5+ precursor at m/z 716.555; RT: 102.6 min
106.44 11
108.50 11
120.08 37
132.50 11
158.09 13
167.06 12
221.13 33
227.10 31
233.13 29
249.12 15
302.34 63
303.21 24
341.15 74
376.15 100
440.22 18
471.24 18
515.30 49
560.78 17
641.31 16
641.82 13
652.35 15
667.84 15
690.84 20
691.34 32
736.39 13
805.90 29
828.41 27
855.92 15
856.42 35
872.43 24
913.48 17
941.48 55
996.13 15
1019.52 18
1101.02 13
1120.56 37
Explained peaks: y2 +RK (303.21); y4 +PD (515.30); y5 +H (652.35); y7 +GY (872.43); y8 +F (1019.52); y9 +T (1120.56); y9++ (560.78); y14++ (855.92); b4 (471.24); b7 +PLM[+15.9949] (828.41); b8 +L (941.48); b11++ +PEN (641.31); b12++ +V (690.84); a2 (158.09); internal-PEN (341.15); internal-PYD (376.15); internal-PENV (440.22); imm. F (120.08); b12++ iso1 (691.34)
Match: NAERPLM[+15.9949]LPENVPYDITFENVTFGYHPDRK (0.90)
PTMs: oxidation on M7; Molecular formula: C161H240N42O49S; Calculated mass: 3577.7300 Da; Explained intensity: 62%; Backbone bonds with an ion: 12 of 29; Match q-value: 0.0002; Measured neutral mass: 3577.739 Da

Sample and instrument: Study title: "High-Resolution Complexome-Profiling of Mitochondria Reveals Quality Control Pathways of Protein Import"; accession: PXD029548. The sample material stems from Saccharomyces cerevisiae. The proteins had been digested by trypsin. Source instrument: Orbitrap Exploris 480.